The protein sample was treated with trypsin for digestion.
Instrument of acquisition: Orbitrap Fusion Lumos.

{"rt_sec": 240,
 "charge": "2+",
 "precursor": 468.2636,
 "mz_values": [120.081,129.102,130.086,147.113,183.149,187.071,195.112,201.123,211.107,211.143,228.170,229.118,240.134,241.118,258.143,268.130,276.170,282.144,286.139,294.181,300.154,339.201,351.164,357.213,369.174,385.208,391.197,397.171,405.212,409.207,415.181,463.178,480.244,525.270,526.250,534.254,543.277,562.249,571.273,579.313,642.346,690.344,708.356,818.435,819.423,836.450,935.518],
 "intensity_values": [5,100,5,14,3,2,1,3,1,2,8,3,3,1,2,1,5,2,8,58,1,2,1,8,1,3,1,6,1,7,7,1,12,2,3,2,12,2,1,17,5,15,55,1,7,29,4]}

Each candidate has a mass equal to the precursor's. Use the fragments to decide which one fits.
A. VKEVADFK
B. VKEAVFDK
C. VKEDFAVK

Answer: A (VKEVADFK).

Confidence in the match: secure, 99%
Peak labels:
mz,ion
120.08,imm. F
129.10,y1-H2O
130.09,y1-NH3
147.11,y1
187.07,internal AD
201.12,internal EV-CO
211.11,internal EV-H2O
211.14,b2-NH3
228.17,b2
229.12,internal EV
240.13,internal KE-H2O
258.14,internal KE
276.17,y2-H2O
282.14,internal EVA-H2O
286.14,internal VAD
294.18,y2
300.15,internal EVA
339.20,b3-H2O
357.21,b3
391.20,y3-H2O
409.21,y3
415.18,internal EVAD
480.24,y4
579.31,y5
642.35,b6
690.34,y6-H2O
708.36,y6
818.44,y7-H2O
819.42,y7-NH3
836.45,y7
935.52,precursor